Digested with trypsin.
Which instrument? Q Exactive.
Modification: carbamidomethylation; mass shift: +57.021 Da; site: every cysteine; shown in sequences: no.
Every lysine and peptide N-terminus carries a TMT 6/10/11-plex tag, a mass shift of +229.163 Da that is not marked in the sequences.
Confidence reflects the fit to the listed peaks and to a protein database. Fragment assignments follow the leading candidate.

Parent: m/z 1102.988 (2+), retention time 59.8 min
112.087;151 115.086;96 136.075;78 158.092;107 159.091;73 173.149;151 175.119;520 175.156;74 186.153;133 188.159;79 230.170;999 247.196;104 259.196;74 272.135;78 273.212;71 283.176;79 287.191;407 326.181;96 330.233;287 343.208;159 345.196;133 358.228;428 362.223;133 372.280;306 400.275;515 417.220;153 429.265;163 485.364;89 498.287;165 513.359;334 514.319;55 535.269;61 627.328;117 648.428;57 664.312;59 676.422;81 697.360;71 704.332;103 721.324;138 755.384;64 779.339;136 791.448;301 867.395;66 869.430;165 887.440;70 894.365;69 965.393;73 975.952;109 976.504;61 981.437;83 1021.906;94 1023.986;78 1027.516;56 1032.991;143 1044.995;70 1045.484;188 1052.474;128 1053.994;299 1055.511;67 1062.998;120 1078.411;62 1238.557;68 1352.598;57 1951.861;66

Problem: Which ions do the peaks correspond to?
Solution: 175.119 (y1 +R), 417.220 (y3 +QN), 704.332 (y6 +SAE), 867.395 (y7 +Y), 981.437 (y8 +N), 1052.474 (y9 +A), 1238.557 (y10 +W), 1352.598 (y11 +N), 358.228 (b1 +Q), 429.265 (b2 +A), 158.092 (y1-17), 272.135 (y2-17), 498.287 (b3-98), 627.328 (b4-98), 755.384 (b5-98), 869.430 (b6-98), 1055.511 (b7-98), 330.233 (a1), 1053.994 (precursor-98^2+), 112.087 (imm. R-17), 136.075 (imm. Y), 159.091 (imm. W), 230.170 (intact tag)

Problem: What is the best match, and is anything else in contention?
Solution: QAS[+79.9663]EQNWANYSAEQNR
ID confidence: strong, 90%

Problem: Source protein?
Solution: Gap junction alpha-1 protein (GJA1, P17302), residues 304 to 319.

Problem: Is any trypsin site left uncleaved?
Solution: No site was missed.

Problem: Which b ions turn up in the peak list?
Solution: b1 and b2.